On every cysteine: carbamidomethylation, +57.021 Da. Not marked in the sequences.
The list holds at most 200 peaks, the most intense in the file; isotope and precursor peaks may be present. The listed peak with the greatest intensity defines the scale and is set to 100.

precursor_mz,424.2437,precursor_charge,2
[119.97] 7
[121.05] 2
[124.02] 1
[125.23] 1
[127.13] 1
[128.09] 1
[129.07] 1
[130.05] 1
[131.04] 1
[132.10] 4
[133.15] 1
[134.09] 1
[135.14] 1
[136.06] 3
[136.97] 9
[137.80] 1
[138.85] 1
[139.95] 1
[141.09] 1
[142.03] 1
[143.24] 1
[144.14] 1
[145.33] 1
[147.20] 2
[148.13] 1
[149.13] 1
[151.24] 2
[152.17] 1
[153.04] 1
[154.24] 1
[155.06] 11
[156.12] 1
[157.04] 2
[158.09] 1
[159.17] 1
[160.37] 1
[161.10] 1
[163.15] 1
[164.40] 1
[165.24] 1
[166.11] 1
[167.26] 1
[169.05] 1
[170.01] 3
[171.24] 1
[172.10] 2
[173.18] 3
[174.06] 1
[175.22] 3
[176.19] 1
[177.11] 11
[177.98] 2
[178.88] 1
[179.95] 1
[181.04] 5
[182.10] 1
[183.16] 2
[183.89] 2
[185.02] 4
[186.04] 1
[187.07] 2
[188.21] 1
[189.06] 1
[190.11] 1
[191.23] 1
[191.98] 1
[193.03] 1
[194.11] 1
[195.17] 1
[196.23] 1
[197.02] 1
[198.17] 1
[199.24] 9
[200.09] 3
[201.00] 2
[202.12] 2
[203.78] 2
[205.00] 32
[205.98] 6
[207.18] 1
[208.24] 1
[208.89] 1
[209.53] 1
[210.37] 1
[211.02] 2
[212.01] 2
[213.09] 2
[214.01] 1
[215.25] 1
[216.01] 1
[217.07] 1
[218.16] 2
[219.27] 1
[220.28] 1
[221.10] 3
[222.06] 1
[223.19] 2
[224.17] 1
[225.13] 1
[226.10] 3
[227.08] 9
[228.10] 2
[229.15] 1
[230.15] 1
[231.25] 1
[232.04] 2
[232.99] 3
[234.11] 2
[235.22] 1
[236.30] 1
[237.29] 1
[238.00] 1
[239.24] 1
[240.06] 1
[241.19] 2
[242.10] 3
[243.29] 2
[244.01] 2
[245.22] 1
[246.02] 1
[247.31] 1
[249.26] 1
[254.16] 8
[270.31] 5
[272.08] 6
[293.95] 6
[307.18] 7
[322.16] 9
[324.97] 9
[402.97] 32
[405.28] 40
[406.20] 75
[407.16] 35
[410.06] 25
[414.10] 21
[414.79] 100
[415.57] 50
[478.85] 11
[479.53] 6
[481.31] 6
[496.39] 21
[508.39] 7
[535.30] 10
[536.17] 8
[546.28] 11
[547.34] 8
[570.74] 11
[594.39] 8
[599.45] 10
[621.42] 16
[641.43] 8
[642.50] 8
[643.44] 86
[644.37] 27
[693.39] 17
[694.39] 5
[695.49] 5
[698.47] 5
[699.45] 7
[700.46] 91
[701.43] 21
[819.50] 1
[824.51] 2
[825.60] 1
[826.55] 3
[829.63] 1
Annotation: 155.06 is y1 +K[+8.0142]; 254.16 is y2 +V; 496.39 is y4 +EL; 643.44 is y5 +F; 322.16 is y5(2+); 700.46 is y6 +G; 205.00 is b2 +FG; 481.31 is b4 +FE; 594.39 is b5 +L; 693.39 is b6 +V; 177.11 is a2; 414.79 is precursor-H2O(2+); 644.37 is y5 isotope; 694.39 is b6 isotope; 701.43 is y6 isotope
Top hit: FGFELVK[+8.0142]
Posterior probability: 99%
Monoisotopic mass: 846.4731 Da | Matched intensity: 42% | Cleavages seen: 6 of 6 | From protein: RRP12-like protein (RRP12, Q5JTH9) | Location: 1015-1021 | Protein's organism: Homo sapiens | Order not shown by the fragments: none

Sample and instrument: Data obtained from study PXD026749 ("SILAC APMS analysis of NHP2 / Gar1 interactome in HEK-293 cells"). The sample derives from Homo sapiens. Sample details: strain: HEK293 Flp-In T-REx; material: GFP-Trap immunoprecipitate from whole-cell extract; treatment: doxycycline induction of GFP-tagged bait; time: 3 h induction; extract: SDS-PAGE gel slices, in-gel trypsin digest; mixed silac conditions: parental control cells (light), GFP-NHP2 (medium), GFP-GAR1 (heavy). Protease: trypsin. The spectra were recorded on LTQ Orbitrap Elite. Expect fragment mass errors of up to 0.5 m/z.